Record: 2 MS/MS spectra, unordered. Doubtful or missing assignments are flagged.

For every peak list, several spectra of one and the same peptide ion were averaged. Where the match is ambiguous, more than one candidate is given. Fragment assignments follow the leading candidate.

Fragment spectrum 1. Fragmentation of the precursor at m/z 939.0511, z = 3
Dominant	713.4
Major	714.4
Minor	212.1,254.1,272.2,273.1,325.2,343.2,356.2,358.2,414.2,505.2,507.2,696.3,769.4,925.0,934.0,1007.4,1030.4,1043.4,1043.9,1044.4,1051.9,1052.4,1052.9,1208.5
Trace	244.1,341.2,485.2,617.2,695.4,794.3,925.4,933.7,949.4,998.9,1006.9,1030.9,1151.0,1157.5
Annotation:
y2	272.2
y14++	934.0
b6	696.3
b8	949.4
b18++	1157.5
y2-H2O	254.1
y4-NH3	485.2
y14-H2O++	925.0
Peptide matches:
  GRAY[Phospho]APPRS[Phospho]RS[Phospho]RDDLYDPDDPR, 30%
  GRAYAPPRS[Phospho]RS[Phospho]RDDLY[Phospho]DPDDPR, 15%
  GRAY[Phospho]APPRS[Phospho]RSRDDLY[Phospho]DPDDPR, 5%
  GRAY[Phospho]APPRSRS[Phospho]RDDLY[Phospho]DPDDPR, 5%
Positional isomers that this scan does not fully resolve.

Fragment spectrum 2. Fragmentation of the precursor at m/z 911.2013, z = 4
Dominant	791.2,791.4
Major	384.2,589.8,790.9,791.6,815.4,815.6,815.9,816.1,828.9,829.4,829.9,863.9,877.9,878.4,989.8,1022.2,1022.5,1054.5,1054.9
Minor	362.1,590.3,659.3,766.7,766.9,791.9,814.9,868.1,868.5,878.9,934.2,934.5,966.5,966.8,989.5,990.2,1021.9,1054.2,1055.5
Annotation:
y24+++	1022.2
y25+++	1054.5
b4	384.2
y15-H2O++	989.5
b15-H2O++	814.9
y14++ or y21+++	934.2
Peptide matches:
  LAAKPPPPAVFLQRC[Carbamidomethyl]EEPTKQHY[Phospho]FSKHDNR, 25%
  LAAKPPPPAVFLQRC[Carbamidomethyl]EEPTKQHYFS[Phospho]KHDNR, 20%
  LAAKPPPPAVFLQRC[Carbamidomethyl]EEPT[Phospho]KQHYFSKHDNR, 10%
Positional isomers that this scan does not fully resolve.

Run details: The sample originates from Mus musculus. These are HCD spectra. Fragment masses are of low resolution, good to about 0.5 m/z.